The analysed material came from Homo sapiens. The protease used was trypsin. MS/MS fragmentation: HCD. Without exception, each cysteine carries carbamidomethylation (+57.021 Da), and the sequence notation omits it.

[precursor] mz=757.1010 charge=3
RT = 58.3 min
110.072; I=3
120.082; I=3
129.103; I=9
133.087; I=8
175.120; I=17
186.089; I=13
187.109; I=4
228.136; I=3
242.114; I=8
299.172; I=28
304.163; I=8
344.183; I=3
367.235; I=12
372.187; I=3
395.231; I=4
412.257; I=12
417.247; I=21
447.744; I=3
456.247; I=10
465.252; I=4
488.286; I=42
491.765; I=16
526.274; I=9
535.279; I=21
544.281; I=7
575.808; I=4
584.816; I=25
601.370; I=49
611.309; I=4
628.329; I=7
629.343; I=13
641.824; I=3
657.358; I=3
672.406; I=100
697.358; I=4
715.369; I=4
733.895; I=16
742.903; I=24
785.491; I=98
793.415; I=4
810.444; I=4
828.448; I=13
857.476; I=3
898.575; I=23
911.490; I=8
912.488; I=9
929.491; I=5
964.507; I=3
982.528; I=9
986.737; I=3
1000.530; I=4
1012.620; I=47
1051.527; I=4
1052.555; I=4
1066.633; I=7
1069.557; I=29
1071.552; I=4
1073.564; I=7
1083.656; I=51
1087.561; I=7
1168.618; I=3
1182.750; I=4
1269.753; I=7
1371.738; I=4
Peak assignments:
  175.120 y1
  186.089 b2
  187.109 int(SV)
  228.136 int(NL)
  299.172 b3
  304.163 y2
  372.187 int(SVAN)
  395.231 b4-NH3
  412.257 b4
  417.247 y3
  488.286 y4
  601.370 y5
  611.309 b6-NH3
  628.329 b6
  672.406 y6
  697.358 b7-H2O
  715.369 b7
  785.491 y7
  810.444 b8-H2O
  828.448 b8
  898.575 y8
  911.490 b9-H2O
  912.488 b9-H2O iso1
  929.491 b9
  982.528 b10-H2O
  1000.530 b10
  1012.620 y9
  1066.633 y10-NH3
  1069.557 b11-H2O
  1083.656 y10
  1087.561 b11
  1168.618 b12-H2O
  1269.753 y12
Interpretation: QGLIDTSLTASVANLLAIAIER
Probability: 0.98
Other candidates: none
PTMs: none
Formula: C99H173N27O33
Calculated mass: 2268.2689 Da
Intensity explained: 73%
From protein: Lysophosphatidic acid receptor 1 (LPAR1, Q92633)
Residues: 125-146